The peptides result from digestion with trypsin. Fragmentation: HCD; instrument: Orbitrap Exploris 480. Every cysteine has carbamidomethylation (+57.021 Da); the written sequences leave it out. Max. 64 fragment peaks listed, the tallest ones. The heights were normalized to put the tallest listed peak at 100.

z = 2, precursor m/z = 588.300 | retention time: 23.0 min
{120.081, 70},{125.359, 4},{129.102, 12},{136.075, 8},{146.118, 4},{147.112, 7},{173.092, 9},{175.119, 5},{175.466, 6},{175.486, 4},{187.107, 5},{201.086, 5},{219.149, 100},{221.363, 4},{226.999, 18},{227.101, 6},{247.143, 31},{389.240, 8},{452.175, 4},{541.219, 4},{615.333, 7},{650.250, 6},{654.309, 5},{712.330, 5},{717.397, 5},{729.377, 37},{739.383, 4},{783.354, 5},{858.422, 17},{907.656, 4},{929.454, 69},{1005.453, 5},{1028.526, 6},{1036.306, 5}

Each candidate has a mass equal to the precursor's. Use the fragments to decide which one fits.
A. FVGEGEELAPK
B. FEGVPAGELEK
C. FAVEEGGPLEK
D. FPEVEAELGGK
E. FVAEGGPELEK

It's E: FVAEGGPELEK. Matched b and y ions per candidate: 4 for A, 3 for B, 5 for C, 2 for D and 8 for E.

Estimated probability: 0.99
Peak identities:
- Imm-F, 120.081
- y1-H2O, 129.102
- y1, 147.112
- AE-CO internal, 173.092
- AE internal, 201.086
- a2, 219.149
- PE internal, 227.101
- b2, 247.143
- y3, 389.240
- y5, 615.333
- y7, 729.377
- y8, 858.422
- y9, 929.454
- y10, 1028.526